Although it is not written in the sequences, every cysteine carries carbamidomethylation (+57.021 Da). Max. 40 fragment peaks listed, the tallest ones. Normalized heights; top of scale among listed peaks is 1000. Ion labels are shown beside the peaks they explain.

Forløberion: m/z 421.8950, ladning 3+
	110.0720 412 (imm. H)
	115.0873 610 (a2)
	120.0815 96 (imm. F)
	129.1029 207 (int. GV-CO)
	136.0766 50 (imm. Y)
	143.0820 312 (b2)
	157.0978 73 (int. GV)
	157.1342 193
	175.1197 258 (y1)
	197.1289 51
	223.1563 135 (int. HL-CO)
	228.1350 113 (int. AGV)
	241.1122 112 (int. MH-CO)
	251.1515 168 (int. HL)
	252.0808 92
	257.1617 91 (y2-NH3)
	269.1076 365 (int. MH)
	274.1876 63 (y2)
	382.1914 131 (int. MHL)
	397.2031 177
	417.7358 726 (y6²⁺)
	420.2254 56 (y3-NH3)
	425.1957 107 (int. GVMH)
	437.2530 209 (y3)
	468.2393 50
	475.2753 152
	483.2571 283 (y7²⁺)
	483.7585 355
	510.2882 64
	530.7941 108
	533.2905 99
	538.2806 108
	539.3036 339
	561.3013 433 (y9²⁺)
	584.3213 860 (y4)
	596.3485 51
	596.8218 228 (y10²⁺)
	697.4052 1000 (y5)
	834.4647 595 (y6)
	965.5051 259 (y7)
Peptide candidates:
* AAGVMHLFYVR [0.99]
Modifications: none
Chemical formula: C59H90N16O13S
Mass error: +3.0 ppm
Matched intensity: 81%
Protein: Sphingosine kinase 1 (SPHK1, Q9NYA1)
Species: Homo sapiens
Observed mass: 1262.663 Da

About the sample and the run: In terms of species, the sample is from Homo sapiens. Fragmented using HCD.